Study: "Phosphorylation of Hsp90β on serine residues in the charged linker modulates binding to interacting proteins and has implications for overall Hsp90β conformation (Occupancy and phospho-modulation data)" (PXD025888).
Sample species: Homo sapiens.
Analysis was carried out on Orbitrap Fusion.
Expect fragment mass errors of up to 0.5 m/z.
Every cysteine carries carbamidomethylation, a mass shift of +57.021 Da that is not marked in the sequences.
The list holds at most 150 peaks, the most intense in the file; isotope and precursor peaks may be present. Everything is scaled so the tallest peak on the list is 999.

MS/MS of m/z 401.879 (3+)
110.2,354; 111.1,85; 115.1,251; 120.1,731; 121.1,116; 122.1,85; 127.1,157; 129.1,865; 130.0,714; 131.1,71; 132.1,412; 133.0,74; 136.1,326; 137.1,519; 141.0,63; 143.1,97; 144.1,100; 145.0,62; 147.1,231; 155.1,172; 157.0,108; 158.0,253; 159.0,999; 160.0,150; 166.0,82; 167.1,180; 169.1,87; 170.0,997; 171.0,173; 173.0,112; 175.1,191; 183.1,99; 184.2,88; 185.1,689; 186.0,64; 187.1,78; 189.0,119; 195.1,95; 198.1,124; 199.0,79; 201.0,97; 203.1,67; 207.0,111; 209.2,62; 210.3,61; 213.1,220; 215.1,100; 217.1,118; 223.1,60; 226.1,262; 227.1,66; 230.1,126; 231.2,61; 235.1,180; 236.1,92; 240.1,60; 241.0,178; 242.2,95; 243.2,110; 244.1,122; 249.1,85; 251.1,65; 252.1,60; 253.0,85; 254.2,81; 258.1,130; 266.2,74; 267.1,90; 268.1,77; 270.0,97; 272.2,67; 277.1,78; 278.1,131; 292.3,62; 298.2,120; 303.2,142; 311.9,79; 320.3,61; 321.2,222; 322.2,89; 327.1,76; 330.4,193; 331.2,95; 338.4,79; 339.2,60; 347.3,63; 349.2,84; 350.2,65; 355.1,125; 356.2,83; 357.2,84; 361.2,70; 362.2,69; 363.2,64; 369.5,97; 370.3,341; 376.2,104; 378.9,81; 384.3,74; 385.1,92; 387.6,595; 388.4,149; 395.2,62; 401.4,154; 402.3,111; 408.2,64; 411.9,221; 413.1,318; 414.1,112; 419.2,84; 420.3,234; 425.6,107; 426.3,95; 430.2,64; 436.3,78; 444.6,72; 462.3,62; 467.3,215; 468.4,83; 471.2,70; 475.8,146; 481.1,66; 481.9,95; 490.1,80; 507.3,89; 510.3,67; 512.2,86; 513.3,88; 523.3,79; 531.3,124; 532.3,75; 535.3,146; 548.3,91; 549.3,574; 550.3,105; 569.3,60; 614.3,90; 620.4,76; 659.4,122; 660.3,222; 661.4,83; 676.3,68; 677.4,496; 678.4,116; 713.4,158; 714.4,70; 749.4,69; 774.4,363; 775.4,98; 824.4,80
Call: WAGDPQEVK(+8)R(+10) (confidence 99%)
Formula: C40[13C]12H80N10[15N]6O16 | Intensity explained: 23% | Cleavages seen: 7 of 9 | Organism: Homo sapiens | Precursor neutral mass: 1202.615 Da
Ions assigned:
  159.0 immonium W
  167.1 y_1-H2O
  185.1 y_1
  230.1 a_2
  240.1 b_2-H2O
  258.1 b_2
  303.2 y_2-H2O
  321.2 y_2
  387.6 y_6²⁺
  420.3 y_3
  430.2 b_4
  510.3 b_9²⁺
  531.3 y_4-H2O
  549.3 y_4
  550.3 y_4 iso1
  677.4 y_5
  678.4 y_5 iso1
  774.4 y_6
  775.4 y_6 iso1